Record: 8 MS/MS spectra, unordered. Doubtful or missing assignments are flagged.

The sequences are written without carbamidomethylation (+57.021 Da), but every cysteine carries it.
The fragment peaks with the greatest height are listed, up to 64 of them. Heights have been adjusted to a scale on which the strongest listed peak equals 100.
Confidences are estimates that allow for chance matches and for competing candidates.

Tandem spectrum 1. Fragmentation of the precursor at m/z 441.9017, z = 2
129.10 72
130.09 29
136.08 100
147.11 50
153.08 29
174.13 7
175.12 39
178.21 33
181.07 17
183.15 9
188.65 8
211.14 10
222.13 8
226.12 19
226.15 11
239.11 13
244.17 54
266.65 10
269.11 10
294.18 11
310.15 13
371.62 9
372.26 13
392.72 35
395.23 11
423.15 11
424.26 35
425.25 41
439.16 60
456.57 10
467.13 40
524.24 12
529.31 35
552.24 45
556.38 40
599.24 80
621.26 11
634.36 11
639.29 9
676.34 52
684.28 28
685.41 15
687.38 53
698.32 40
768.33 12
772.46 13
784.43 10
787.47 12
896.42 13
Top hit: unidentified

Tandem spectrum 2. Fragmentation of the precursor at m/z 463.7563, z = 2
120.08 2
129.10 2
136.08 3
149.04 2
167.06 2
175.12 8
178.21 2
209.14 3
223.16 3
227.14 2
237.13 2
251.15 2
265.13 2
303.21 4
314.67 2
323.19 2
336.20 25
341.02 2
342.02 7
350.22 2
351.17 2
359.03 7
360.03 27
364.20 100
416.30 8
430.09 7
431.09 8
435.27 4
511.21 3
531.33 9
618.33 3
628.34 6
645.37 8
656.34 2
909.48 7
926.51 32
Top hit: (-17.03)-QGLNDLKR
Assignment confidence: low, 55%
Not ruled out: (-17.03)-QGINDLKR, low, 40%
Mass alone cannot separate the I and L versions.
Marked peaks under the best match: [(175.12, "y1"), (303.21, "y2"), (416.30, "y3"), (531.33, "y4"), (645.37, "y5"), (323.19, "y5²⁺"), (511.21, "b5"), (628.34, "y5-NH3"), (314.67, "y5-NH3²⁺"), (926.51, "prec")]

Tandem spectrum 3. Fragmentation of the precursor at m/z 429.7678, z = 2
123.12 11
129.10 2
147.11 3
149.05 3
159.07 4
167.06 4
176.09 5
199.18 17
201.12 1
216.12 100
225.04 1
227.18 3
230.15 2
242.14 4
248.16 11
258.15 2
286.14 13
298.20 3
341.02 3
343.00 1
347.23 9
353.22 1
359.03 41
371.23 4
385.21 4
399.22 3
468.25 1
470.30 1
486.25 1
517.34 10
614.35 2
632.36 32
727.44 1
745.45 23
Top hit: ILDGIVTK
Assignment confidence: high, 98%
Not ruled out: -
Molecular formula: C39H71N9O12 | Calculated monoisotopic mass: 857.5222 Da
Marked peaks: [(147.11, "y1"), (248.16, "y2"), (347.23, "y3"), (517.34, "y5"), (632.36, "y6"), (745.45, "y7"), (227.18, "b2"), (399.22, "b4"), (129.10, "y1-H2O"), (230.15, "y2-H2O"), (614.35, "y6-H2O"), (727.44, "y7-H2O"), (199.18, "a2"), (371.23, "a4"), (286.14, "internal LDG"), (385.21, "internal DGIV")]

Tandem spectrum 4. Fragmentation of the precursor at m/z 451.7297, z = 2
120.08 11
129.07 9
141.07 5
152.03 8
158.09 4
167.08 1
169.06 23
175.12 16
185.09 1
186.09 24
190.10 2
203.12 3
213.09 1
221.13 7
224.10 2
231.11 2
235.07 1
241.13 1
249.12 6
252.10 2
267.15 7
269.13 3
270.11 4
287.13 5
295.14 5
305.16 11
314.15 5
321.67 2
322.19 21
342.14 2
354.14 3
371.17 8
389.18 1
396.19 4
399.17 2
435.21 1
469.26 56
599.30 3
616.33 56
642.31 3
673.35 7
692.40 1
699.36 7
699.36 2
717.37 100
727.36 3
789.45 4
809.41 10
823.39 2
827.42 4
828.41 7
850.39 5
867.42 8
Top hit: GQTFFFR
Assignment confidence: fairly high, 90%
Not ruled out: -
Molecular formula: C44H59N11O10 | Calculated monoisotopic mass: 901.4446 Da
Marked peaks: [(175.12, "y1"), (322.19, "y2"), (469.26, "y3"), (616.33, "y4"), (717.37, "y5"), (186.09, "b2"), (287.13, "b3"), (305.16, "y2-NH3"), (599.30, "y4-NH3"), (699.36, "y5-H2O"), (827.42, "y6-H2O"), (828.41, "y6-NH3"), (169.06, "b2-NH3"), (269.13, "b3-H2O"), (270.11, "b3-NH3"), (158.09, "a2"), (221.13, "internal TF-CO"), (231.11, "internal TF-H2O"), (249.12, "internal TF"), (267.15, "internal FF-CO"), (295.14, "internal FF"), (396.19, "internal TFF"), (120.08, "F immonium")]

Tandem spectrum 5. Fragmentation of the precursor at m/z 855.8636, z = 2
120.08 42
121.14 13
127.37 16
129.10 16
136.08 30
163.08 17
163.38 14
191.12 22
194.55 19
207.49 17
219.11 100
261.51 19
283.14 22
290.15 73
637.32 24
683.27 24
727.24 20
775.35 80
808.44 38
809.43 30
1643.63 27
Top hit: no peptide assigned

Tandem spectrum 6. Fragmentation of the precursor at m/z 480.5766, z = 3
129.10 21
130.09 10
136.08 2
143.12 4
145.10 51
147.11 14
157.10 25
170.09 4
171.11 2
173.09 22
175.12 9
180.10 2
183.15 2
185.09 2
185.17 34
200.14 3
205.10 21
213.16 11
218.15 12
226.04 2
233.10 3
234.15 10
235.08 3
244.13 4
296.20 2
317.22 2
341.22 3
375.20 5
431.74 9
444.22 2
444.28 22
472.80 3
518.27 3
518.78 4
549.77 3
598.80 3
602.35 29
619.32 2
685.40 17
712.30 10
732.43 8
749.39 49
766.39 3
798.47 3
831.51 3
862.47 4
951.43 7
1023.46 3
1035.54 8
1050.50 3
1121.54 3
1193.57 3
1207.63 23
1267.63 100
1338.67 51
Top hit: no reliable match

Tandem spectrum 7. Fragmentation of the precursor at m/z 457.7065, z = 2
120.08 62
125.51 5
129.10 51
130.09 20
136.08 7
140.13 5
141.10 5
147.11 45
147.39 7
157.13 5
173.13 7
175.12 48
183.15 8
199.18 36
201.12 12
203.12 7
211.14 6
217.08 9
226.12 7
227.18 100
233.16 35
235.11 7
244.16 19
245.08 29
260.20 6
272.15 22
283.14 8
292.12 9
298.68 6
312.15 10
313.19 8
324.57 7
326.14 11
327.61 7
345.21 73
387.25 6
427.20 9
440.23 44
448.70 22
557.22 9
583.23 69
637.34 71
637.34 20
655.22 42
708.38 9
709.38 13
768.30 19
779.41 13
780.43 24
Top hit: no reliable match

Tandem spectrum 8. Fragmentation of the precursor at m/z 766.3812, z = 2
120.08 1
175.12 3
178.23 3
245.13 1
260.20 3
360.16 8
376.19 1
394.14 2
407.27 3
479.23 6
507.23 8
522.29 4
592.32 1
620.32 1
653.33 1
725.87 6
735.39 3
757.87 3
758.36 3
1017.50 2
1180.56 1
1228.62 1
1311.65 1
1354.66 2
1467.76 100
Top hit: no confident match

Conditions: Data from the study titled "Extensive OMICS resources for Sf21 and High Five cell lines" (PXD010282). Species listed for the study: Spodoptera frugiperda and Trichoplusia ni. Digest: trypsin. Peaks come from MaxQuant's processed lists, in which most multiply charged fragments are given as 1+.